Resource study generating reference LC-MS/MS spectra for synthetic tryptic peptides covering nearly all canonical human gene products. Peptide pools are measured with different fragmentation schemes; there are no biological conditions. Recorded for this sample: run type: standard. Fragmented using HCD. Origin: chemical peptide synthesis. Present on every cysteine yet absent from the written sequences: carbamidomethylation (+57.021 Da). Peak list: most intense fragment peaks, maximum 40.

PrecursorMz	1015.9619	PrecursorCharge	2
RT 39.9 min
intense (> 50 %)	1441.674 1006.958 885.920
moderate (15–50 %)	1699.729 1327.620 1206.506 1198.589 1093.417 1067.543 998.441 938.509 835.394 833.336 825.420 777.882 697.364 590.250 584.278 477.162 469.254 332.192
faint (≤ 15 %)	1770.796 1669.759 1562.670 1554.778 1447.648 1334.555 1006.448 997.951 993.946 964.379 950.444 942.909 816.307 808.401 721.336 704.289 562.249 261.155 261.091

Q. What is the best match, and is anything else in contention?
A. METDLNEMEIQLDHANK
Match probability: 0.99

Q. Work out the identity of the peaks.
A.
- b2, 261.091
- y2, 261.155
- y3, 332.192
- y4, 469.254
- b4, 477.162
- y5, 584.278
- b5, 590.250
- y6, 697.364
- b6, 704.289
- y12++, 721.336
- y13++, 777.882
- y7-NH3, 808.401
- b7-NH3, 816.307
- y7, 825.420
- b7, 833.336
- y14++, 835.394
- y15++, 885.920
- y8, 938.509
- b16++, 942.909
- y16++, 950.444
- b8, 964.379
- precursor-H2O++, 1006.958
- y9, 1067.543
- b9, 1093.417
- y10, 1198.589
- b10, 1206.506
- y11, 1327.620
- b11, 1334.555
- y12, 1441.674
- b12, 1447.648
- y13, 1554.778
- b13, 1562.670
- y14, 1669.759
- b14, 1699.729
- b15, 1770.796

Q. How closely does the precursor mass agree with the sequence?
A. The theoretical value, m/z 1015.9615, yields a relative error of +0.4 ppm.